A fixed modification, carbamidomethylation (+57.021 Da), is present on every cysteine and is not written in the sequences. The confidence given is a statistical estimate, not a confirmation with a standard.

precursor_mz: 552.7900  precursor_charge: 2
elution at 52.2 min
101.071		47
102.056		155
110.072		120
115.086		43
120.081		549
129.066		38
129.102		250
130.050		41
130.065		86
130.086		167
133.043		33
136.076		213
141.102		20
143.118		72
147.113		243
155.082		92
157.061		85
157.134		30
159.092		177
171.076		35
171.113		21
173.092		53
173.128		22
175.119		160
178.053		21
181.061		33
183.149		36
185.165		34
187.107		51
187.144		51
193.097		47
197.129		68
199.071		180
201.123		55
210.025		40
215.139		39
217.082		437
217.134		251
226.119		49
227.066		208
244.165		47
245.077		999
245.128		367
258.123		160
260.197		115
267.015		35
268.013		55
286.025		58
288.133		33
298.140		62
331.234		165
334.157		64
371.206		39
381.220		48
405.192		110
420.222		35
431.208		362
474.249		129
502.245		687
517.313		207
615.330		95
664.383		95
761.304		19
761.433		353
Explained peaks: 147.11 y_1 +K, 260.20 y_2 +I, 331.23 y_3 +A, 517.31 y_4 +W, 664.38 y_5 +F, 761.43 y_6 +P, 381.22 y_6²⁺, 130.05 b_1 +[Acetyl]-S, 245.08 b_2 +D, 129.10 y_1-H2O, 130.09 y_1-NH3, 227.07 b_2-H2O, 102.06 a_1, 217.08 a_2, 197.13 internal-VP, 217.13 internal-PF-CO, 245.13 internal-PF, 258.12 internal-WA, 334.16 internal-FW, 371.21 internal-WAI, 405.19 internal-FWA, 431.21 internal-PFW, 502.25 internal-PFWA, 615.33 internal-PFWAI, 120.08 imm. F, 159.09 imm. W
Candidates: {"[Acetyl]-SDVPFWAIK": 0.99}
Mods: acetylation on the N-terminus; Elemental formula: C54H77N11O14; Observed mass: 1103.565 Da

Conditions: The sample was obtained from Homo sapiens. The sample: material: ejaculated spermatozoa. The sample was digested using trypsin. The data were collected using HCD fragmentation.